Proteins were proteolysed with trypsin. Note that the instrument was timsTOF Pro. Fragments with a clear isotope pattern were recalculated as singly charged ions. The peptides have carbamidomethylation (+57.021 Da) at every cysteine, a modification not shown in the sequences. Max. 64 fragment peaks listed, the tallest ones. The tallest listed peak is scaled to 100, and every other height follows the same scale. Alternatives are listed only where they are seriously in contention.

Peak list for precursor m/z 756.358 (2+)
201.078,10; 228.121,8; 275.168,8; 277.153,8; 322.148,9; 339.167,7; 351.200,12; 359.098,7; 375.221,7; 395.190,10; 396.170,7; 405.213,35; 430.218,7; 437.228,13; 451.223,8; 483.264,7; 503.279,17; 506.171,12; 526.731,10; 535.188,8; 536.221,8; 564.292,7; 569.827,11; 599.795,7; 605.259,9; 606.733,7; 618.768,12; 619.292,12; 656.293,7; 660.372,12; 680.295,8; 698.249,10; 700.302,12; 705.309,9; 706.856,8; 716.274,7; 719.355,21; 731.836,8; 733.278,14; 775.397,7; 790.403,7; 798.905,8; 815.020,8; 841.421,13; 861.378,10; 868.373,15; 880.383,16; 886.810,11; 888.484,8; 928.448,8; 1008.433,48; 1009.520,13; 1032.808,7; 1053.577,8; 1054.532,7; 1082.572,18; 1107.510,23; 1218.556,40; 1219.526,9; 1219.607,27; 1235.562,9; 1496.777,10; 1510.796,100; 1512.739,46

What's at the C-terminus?
The residue is lysine (K).

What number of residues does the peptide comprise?
Residue count: 12.

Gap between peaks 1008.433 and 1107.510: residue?
The peaks are 99.077 apart, matching valine (V) with residue mass 99.068.

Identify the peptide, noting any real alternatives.
YLQVECDTQVEK - firm

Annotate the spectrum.
b_2 at 277.153 | y_3 at 375.221 | b_3 at 405.213 | y_4 at 503.279 | y_6 at 719.355 | y_7-H2O at 861.378 | y_8 at 1008.433 | y_9 at 1107.510 | b_10-H2O at 1218.556 | b_10-NH3 at 1219.526 | y_10 at 1235.562

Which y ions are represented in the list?
y3, y4, y6, y8, y9 and y10.

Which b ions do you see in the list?
b2 and b3.

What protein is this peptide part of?
Conserved oligomeric Golgi complex subunit 4 (Cog4, Q8R1U1), residues 305 to 316.